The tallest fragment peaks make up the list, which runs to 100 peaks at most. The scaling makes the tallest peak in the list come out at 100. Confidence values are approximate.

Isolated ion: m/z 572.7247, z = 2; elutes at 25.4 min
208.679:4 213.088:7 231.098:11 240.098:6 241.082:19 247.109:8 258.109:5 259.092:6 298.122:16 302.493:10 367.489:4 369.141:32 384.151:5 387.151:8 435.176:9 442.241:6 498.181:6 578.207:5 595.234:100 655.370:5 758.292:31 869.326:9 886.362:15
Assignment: EEQYPC[+119.0041]TR 0.85; or another sequence or form 0.15
Modifications: cysteinylation on C6
Chemical formula: C45H69N13O18S2
Matched intensity: 85%
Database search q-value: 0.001
Fragment matches: [(498.181, "y3"), (595.234, "y4"), (298.122, "y4^2+"), (758.292, "y5"), (886.362, "y6"), (259.092, "b2"), (387.151, "b3"), (578.207, "y4-17"), (869.326, "y6-17"), (435.176, "y6-17^2+"), (241.082, "b2-18"), (369.141, "b3-18"), (231.098, "a2"), (240.098, "int. EQ-18"), (258.109, "int. EQ")]

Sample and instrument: The sample analysed here came from Homo sapiens. Conditions of this sample: method: label-free LC-MS/MS, Q Exactive HF-X. The proteins had been digested by trypsin. MS/MS fragmentation: HCD.